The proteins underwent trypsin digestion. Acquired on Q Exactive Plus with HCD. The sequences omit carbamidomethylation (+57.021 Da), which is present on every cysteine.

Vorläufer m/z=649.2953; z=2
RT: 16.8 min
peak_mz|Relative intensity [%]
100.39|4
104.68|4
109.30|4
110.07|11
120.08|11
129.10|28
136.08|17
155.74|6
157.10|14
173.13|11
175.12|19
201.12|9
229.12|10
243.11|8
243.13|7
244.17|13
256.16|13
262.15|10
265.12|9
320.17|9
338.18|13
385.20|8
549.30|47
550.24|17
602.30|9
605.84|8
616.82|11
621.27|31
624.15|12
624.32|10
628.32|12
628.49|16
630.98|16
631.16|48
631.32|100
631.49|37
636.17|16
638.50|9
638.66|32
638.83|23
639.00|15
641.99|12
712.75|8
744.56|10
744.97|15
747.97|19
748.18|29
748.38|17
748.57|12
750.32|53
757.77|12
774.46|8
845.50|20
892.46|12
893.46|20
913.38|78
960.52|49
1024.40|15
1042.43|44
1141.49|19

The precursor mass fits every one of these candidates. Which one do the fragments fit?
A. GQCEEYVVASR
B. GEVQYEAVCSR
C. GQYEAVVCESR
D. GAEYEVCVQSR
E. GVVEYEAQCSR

Answer: E (GVVEYEAQCSR).

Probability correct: 0.99
Marked peaks: a2 (129.10), immonium Y (136.08), b2 (157.10), y1 (175.12), b3 (256.16), y2 (262.15), b4 (385.20), y4 (550.24), y5 (621.27), y6 (750.32), y7 (913.38), y8-H2O (1024.40), y8 (1042.43), y9 (1141.49)